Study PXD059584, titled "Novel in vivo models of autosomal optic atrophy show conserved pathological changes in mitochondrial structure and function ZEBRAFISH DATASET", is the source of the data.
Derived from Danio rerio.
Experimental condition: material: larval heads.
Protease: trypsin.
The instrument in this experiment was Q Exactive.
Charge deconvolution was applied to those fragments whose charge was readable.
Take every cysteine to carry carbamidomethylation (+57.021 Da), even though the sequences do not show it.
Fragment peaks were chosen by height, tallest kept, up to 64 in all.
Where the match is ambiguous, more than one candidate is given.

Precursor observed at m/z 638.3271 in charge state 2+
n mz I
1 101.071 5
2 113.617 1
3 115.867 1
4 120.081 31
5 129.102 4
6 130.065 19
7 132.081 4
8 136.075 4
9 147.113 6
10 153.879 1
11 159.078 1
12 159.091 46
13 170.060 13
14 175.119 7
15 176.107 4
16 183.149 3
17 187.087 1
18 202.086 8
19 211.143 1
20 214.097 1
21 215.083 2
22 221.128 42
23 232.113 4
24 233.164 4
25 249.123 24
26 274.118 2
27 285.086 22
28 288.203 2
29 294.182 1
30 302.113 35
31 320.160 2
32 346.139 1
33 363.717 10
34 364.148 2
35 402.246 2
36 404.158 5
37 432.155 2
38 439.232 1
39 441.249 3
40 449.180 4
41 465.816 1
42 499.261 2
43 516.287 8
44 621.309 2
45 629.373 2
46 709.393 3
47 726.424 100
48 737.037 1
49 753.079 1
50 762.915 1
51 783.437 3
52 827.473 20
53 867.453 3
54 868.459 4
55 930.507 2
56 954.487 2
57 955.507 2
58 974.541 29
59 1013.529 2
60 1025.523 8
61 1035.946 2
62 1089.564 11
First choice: WDFTPINNLR
Match probability: 0.99
Could also be: none close
Mods: none | Chemical formula: C59H86N16O16 | Calculated monoisotopic mass: 1274.6408 Da | Matched intensity: 72% | Bond coverage: 9 of 9 | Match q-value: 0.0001 | Organism: Danio rerio | Observed mass: 1274.640 Da | Residues whose order the peaks leave open: none
Peaks accounted for: {"immonium F": 120.081, "immonium W": 159.091, "y1+": 175.119, "int. PI-CO": 183.149, "int. PI": 211.143, "int. FT-CO": 221.128, "int. FT": 249.123, "a2+": 274.118, "y2+": 288.203, "b2+": 302.113, "int. DFT-H2O": 346.139, "y6++": 363.717, "int. DFT": 364.148, "y3+": 402.246, "int. PINN": 439.232, "b3+": 449.180, "y4-NH3+": 499.261, "y4+": 516.287, "y5+": 629.373, "y6-NH3+": 709.393, "y6+": 726.424, "y7+": 827.473, "y8+": 974.541, "y9+": 1089.564}